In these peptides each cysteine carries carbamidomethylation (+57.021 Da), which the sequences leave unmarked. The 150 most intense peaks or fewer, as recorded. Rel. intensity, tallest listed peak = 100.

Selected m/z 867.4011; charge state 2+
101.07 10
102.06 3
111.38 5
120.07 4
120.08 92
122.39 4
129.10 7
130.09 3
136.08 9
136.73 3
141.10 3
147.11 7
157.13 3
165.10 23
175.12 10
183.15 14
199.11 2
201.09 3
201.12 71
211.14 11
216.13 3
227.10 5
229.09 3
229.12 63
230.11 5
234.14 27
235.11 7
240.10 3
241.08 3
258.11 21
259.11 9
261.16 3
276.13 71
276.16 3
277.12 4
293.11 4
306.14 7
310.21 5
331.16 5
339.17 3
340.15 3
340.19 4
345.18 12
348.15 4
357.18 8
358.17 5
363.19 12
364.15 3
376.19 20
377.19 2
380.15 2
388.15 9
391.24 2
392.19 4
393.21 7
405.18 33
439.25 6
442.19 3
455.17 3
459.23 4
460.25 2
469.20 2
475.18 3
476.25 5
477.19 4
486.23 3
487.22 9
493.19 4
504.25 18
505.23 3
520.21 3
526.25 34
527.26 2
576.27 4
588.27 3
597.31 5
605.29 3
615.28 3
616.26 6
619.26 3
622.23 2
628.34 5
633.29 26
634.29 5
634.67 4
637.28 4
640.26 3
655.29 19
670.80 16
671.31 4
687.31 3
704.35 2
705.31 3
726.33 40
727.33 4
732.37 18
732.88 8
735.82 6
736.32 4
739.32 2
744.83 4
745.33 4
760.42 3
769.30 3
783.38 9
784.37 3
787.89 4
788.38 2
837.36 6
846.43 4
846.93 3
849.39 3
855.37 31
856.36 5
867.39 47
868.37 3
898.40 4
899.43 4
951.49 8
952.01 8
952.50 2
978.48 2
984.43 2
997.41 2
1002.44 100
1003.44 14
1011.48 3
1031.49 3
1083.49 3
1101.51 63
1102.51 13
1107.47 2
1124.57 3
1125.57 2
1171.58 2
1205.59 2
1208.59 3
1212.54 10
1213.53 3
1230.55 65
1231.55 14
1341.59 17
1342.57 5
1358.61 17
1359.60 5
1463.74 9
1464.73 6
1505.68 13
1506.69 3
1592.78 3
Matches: {"DIFQEVFEAEYESK": "99%"}
Mods: none; Chemical formula: C79H112N16O28; Precursor error: +2.6 ppm; Share of listed intensity explained: 72%; Bonds covered: 12 of 13; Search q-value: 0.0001; Observed mass: 1732.788 Da; Order not shown by the fragments: D1-I2
Fragment matches: 1002.44 y8, 120.08 imm. F, 201.12 a2, 276.13 internal FQ, 1230.55 y10, 1101.51 y9, 229.12 b2, 726.33 y6, 526.25 y4, 405.18 internal FQE, 855.37 y7, 234.14 y2, 633.29 b5, 258.11 internal QE, 376.19 b3, 655.29 y5, 504.25 b4, 1341.59 y11-NH3, 1358.61 y11, 670.80 y11-H2O++, 1231.55 y10 M+1, 1003.44 y8 M+1, 1505.68 y12, 1102.51 y9 M+1, 363.19 y3, 345.18 y3-H2O, 101.07 imm. Q, 1212.54 y10-H2O, 136.08 imm. Y, 487.22 b4-NH3, 357.18 internal QEV, 147.11 y1, 129.10 y1-H2O, 616.26 b5-NH3, 837.36 y7-H2O, 634.29 b5 M+1, 1359.60 y11 M+1, 358.17 b3-H2O, 230.11 internal QE-CO, 476.25 a4, 637.28 y5-H2O, 671.31 y11-H2O++ M+1, 493.19 internal EAEY, 293.11 internal EY, 727.33 y6 M+1, 348.15 internal FEA, 744.83 y12-NH3++, 745.33 y12-NH3++ M+1, 130.09 y1-NH3, 1083.49 y9-H2O, 486.23 b4-H2O, 364.15 internal AEY, 240.10 internal QE-H2O, 201.09 internal EA, 216.13 y2-H2O, 1213.53 y10-NH3, 102.06 imm. E, 1506.69 y12 M+1, 339.17 internal QEV-H2O, 261.16 internal IF, 615.28 b5-H2O, 605.29 a5, 984.43 y8-H2O, 377.19 b3 M+1, 527.26 y4 M+1

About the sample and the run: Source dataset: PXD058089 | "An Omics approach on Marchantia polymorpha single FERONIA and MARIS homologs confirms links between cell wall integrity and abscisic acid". Species: Marchantia polymorpha. The protease used was trypsin. These are HCD spectra acquired on Q Exactive Plus.